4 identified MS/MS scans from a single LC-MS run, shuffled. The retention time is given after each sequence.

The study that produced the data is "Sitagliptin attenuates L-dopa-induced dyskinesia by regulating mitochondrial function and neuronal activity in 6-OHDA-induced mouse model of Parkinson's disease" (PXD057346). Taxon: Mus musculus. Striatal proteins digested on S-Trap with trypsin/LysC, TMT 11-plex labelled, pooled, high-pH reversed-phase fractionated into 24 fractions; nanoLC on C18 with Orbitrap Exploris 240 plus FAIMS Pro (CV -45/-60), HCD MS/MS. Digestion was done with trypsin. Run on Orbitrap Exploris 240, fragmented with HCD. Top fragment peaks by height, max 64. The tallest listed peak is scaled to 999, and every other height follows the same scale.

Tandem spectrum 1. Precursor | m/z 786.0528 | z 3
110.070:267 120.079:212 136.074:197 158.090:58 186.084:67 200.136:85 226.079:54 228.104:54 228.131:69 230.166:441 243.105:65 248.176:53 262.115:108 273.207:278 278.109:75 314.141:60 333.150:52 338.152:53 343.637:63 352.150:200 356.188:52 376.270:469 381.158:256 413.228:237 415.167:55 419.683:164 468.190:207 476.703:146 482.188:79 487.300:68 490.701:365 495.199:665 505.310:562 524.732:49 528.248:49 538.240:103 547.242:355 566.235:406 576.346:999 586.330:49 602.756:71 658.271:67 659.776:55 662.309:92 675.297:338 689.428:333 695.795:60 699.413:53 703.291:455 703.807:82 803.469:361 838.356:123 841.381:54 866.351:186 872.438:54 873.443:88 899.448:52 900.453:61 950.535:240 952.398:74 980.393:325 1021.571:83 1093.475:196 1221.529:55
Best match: [+229.1629]-C[+47.9847]NAHYNLQNAFNLAEK[+229.1629] (90%)
Identified fragments:
110.070: imm(H)
120.079: imm(F)
136.074: imm(Y)
158.090: NA-CO internal
186.084: NA internal
200.136: NL-CO internal
228.131: NL internal
230.166: whole tag
243.105: QN internal
262.115: FN internal
278.109: YN internal
314.141: QNA internal
333.150: NAF internal
343.637: b4-NH3 2+
352.150: b4 2+
356.188: NLQ internal
376.270: y1
381.158: b1
415.167: HYN internal
482.188: b6-NH3 2+
487.300: y2-H2O
490.701: b6 2+
495.199: b2
505.310: y2
528.248: HYNL internal
538.240: a3
547.242: b7 2+
566.235: b3
576.346: y3
602.756: b8-NH3 2+
659.776: b9-NH3 2+
675.297: a4
689.428: y4
703.291: b4
703.807: b10 2+
803.469: y5
838.356: a5
866.351: b5
950.535: y6
952.398: a6
980.393: b6
1021.571: y7
1093.475: b7
1221.529: b8
tR = 77.2 min

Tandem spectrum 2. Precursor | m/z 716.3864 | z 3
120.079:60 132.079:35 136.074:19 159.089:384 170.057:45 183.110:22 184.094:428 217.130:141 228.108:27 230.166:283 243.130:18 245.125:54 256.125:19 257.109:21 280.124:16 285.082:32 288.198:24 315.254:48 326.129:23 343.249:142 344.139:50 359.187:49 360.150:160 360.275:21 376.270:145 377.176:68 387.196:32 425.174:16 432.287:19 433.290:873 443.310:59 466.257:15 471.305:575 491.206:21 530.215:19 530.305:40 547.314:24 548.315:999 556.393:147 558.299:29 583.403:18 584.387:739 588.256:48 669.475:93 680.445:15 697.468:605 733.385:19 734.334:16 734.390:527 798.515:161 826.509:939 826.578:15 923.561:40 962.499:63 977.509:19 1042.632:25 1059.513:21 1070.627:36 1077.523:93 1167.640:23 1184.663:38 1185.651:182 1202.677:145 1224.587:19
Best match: [+229.1629]-LQLLEPFDK[+100.0160]WDGK[+229.1629] (90%)
Identified fragments:
120.079: imm(F)
159.089: imm(W)
217.130: PF-CO internal
230.166: whole tag
243.130: LE internal
245.125: PF internal
315.254: a1
343.249: b1
344.139: DK[+100.0160] internal
359.187: y4-NH3 2+
360.150: PFD internal
376.270: y1
433.290: y2
443.310: a2
471.305: b2
491.206: FDK[+100.0160] internal
530.215: DK[+100.0160]W internal
530.305: y3-H2O
548.315: y3
556.393: a3
584.387: b3
588.256: PFDK[+100.0160] internal
669.475: a4
680.445: b4-NH3
697.468: b4
734.390: y4
798.515: a5
826.509: b5
923.561: b6
962.499: y5
1042.632: a7
1059.513: y6-H2O
1070.627: b7
1077.523: y6
1167.640: b8-H2O
1185.651: b8
1224.587: y7
tR = 111.3 min

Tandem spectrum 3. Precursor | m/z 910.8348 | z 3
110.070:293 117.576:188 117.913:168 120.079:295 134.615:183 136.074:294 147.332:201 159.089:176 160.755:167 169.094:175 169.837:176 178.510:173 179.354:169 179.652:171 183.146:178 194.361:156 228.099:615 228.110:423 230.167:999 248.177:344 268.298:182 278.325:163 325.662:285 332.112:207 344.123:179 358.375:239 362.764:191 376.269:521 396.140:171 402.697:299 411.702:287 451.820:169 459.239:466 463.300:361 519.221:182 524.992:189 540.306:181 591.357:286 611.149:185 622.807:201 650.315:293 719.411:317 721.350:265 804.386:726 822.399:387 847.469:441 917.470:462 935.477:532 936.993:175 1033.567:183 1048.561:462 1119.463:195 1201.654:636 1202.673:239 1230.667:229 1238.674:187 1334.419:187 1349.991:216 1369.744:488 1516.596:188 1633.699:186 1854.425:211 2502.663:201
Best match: HAAQELATLLLSLPAPASVQQQSK[+229.1629] (99%)
Identified fragments:
110.070: imm(H)
169.094: PA internal
230.167: whole tag
325.662: b6 2+
376.269: y1
402.697: b8-H2O 2+
411.702: b8 2+
459.239: b9-H2O 2+
463.300: y2
519.221: b5-H2O
591.357: y3
650.315: b6
719.411: y4
721.350: b7
804.386: b8-H2O
822.399: b8
847.469: y5
917.470: b9-H2O
935.477: b9
1033.567: y7
1048.561: b10
1201.654: y9
1230.667: b12-H2O
1369.744: y11
tR = 101.0 min

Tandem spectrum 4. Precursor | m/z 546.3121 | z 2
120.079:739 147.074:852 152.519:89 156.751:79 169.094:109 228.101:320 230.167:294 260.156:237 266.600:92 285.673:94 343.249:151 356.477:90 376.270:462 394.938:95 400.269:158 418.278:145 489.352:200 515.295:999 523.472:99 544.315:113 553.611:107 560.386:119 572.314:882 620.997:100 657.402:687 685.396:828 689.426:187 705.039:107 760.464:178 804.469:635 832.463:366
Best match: [+229.1629]-LGDGLFLQ (99%)
Identified fragments:
120.079: imm(F)
147.074: y1
230.167: whole tag
260.156: y2
343.249: b1
400.269: b2
515.295: b3
572.314: b4
657.402: a5
685.396: b5
804.469: a6
832.463: b6
tR = 106.7 min